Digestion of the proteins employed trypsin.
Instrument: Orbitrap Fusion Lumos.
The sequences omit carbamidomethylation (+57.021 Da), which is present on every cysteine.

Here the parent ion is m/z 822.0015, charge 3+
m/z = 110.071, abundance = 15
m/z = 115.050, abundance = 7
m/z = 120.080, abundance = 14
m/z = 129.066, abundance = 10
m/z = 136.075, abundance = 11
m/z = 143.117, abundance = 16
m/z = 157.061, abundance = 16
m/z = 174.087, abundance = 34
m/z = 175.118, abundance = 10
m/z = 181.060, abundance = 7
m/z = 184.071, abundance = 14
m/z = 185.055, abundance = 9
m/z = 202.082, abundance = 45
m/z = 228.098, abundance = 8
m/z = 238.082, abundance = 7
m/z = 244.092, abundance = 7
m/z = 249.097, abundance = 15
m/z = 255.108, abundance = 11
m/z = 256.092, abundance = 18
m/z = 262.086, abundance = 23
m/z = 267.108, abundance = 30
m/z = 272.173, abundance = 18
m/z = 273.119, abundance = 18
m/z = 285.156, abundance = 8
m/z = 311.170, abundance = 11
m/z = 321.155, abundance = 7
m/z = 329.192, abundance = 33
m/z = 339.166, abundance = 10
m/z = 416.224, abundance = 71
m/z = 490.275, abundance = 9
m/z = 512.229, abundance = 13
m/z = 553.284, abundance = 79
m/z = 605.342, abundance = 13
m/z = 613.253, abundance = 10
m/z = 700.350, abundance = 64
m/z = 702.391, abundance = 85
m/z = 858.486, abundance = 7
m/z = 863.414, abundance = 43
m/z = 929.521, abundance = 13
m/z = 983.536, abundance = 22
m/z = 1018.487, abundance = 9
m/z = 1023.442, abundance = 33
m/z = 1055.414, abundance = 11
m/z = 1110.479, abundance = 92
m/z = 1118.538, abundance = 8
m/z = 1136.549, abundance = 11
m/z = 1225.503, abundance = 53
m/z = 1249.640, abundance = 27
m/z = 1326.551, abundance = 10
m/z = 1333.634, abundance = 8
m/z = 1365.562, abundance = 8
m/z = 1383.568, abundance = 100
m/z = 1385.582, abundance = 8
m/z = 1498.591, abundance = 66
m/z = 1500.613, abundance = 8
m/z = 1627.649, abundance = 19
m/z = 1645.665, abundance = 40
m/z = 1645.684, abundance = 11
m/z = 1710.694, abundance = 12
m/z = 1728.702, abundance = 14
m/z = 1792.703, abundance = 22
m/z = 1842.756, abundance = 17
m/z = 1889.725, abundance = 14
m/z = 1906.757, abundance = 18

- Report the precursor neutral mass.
  Result 2462.983 Da; calc: (m/z − 1.00728) × 3.

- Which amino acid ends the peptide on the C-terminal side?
  R, arginine.

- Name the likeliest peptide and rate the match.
  NSADGLNM[Oxidation]FDGTDSCYFHSGPR
Estimated confidence: 99%

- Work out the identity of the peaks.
  y12	1383.568
y9	1110.479
y5	553.284
y4	416.224
y13	1498.591
y6	700.350
y10	1225.503
b2	202.082
y7	863.414
y14	1645.665
a2	174.087
y3	329.192
y8	1023.442
int(NM[Oxidation])	262.086
y15	1792.703
y14-H2O	1627.649
b3	273.119
y2	272.173
y16	1906.757
b3-NH3	256.092
y16-CH4SO	1842.756
Imm-H	110.071
Imm-F	120.080
y16-NH3	1889.725
b2-H2O	184.071
y15-CH4SO	1728.702
y8++	512.229
b3-H2O	255.108
Imm-Y	136.075
y1	175.118
y10++	613.253
y11	1326.551
b2-NH3	185.055
int(GLN)	285.156
y12-H2O	1365.562
int(ADG)	244.092

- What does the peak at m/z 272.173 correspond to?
  m/z 272.173 corresponds to y2, i.e. the last 2 residues (PR), charge 1+.

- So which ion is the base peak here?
  mz=1383.568; ion=y12; description=the last 12 residues (GTDSCYFHSGPR), charge 1+

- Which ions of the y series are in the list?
  y1, y2, y3, y4, y5, y6, y7, y8, y9, y10, y11, y12, y13, y14, y15 and y16.